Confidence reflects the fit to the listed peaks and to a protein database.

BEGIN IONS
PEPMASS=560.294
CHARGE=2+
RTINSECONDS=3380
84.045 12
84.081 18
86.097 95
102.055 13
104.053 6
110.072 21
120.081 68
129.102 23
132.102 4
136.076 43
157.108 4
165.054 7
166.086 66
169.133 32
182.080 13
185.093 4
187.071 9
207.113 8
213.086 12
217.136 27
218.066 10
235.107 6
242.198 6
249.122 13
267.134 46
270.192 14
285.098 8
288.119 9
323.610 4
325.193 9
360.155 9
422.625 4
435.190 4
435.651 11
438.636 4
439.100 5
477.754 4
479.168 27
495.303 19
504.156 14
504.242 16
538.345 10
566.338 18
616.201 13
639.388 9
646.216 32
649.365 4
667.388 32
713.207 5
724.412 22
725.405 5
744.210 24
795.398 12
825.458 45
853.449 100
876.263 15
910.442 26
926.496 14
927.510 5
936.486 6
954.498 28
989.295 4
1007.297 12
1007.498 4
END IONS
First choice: RLPQATGETF
Assignment confidence: confident
Could also be: nothing close
Formula: C49H78N14O16; Cleavages seen: 7 of 9; From protein: Valine--tRNA ligase, mitochondrial (VARS2, Q5ST30); Location: 130-139; Measured neutral mass: 1118.573 Da; Order taken from the database: R1-L2, P3-Q4
Peak labels: immonium E-18 = 84.045, immonium L/I = 86.097, immonium E = 102.055, immonium F = 120.081, y1 = 166.086, GE internal = 187.071, a2 = 242.198, y2-18 = 249.122, y2 = 267.134, b2 = 270.192, TGE internal = 288.119, b6-18^2 = 325.193, y4-18 = 435.190, b9^2 = 477.754, b4 = 495.303, a5 = 538.345, b5 = 566.338, b6 = 667.388, b7 = 724.412, a8 = 825.458, b8 = 853.449, b9-18 = 936.486, b9 = 954.498

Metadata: The sample was sourced from Homo sapiens. Sample conditions: extract: MHC class I immunoprecipitated peptides. Data were acquired on peptides that had not been treated with a protease. MS used: orbitrap.